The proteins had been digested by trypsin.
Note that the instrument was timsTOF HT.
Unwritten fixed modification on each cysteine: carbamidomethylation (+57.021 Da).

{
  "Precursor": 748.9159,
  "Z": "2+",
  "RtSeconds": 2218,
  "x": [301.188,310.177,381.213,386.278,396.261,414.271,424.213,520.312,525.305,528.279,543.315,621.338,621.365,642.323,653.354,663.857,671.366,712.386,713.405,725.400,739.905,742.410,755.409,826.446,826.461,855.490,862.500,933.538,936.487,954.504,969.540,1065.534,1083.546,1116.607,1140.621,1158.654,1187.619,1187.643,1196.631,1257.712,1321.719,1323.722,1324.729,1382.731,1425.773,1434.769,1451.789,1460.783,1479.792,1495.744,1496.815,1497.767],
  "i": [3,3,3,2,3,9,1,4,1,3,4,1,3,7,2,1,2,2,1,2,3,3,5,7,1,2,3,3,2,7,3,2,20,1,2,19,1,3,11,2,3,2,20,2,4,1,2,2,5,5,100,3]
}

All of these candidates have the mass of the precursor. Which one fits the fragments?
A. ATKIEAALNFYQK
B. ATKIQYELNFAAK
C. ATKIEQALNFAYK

Choose C, ATKIEQALNFAYK. b and y ions with a match: 8 for A, 6 for B and 20 for C.

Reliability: 99%
Peak identities: 1496.815 -> p+, 1324.729 -> y11+, 1083.546 -> y9+, 1196.631 -> y10+, 414.271 -> b4+, 954.504 -> y8+, 642.323 -> y5+, 826.446 -> y7+, 755.409 -> y6+, 543.315 -> b5+, 1425.773 -> y12+, 528.279 -> y4+, 396.261 -> b4-H2O+, 739.905 -> p-H2O++, 381.213 -> y3+, 742.410 -> b7+, 310.177 -> y2+, 969.540 -> b9+, 301.188 -> b3+, 1187.643 -> b11+, 386.278 -> a4+, 671.366 -> b6+, 855.490 -> b8+, 1065.534 -> y9-H2O+, 525.305 -> b5-H2O+, 1116.607 -> b10+
Probably mixed in: SSYPQAQLTPYIK [z=2] - 520.312 -> y4+, 621.365 -> y5+, 862.500 -> y7+, 933.538 -> y8+, 1158.654 -> y10+, 1321.719 -> y11+